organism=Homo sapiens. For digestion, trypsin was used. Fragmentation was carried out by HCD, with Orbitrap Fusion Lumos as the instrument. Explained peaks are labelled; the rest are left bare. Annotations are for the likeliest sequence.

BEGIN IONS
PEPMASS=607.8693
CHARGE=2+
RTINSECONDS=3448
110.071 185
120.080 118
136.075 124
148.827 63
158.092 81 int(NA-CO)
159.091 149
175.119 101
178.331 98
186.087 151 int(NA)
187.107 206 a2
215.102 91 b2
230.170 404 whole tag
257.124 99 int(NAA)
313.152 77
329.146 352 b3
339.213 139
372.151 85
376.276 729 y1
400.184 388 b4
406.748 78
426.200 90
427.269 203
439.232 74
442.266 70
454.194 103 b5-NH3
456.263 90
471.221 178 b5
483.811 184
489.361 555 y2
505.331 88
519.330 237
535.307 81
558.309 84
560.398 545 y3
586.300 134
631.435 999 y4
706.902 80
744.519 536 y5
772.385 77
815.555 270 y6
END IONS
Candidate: DVNAAIAAIK(+229.16)
P(correct): 99%
Runners-up: none in contention
Calculated monoisotopic mass: 1213.7233 Da | Precursor error: +0.6 ppm | Intensity explained: 68% | Cleavages seen: 8 of 9 | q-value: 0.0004 | Protein match: Tubulin alpha-4A chain (TUBA4A, P68366) | Protein positions: 327-336 | Protein's organism: Homo sapiens